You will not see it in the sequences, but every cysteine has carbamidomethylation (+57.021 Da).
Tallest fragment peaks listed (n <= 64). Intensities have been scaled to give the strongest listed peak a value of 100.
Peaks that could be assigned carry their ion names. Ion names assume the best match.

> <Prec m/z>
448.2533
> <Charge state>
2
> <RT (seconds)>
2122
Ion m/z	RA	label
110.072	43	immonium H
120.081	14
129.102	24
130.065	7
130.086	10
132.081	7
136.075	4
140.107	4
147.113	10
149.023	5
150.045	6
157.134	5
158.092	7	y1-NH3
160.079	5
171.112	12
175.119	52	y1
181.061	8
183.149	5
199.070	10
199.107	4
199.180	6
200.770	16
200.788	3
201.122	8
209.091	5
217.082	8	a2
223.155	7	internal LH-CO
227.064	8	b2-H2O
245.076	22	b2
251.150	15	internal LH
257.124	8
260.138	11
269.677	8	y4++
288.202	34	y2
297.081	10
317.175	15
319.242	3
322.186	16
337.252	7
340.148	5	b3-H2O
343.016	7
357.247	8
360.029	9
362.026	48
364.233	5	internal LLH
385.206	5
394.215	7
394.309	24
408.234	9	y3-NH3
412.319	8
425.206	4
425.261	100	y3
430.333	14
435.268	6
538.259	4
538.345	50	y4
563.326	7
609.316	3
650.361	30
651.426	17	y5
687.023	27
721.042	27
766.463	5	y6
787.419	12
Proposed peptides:
1. EDLLHLR, probability 0.99
Modifications: none; Formula: C39H66N12O12; Calculated monoisotopic mass: 894.4923 Da; Bonds covered: 6 of 6; From protein: Vesicle-associated membrane protein-associated protein B (409934, A0A7M7R435); Taxon: Apis mellifera; Neutral mass: 894.492 Da

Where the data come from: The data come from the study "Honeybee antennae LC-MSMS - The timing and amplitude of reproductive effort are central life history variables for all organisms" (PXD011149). Organism of origin: Apis mellifera. Proteolysis: trypsin. The mass spectrometer used for acquisition was Q Exactive.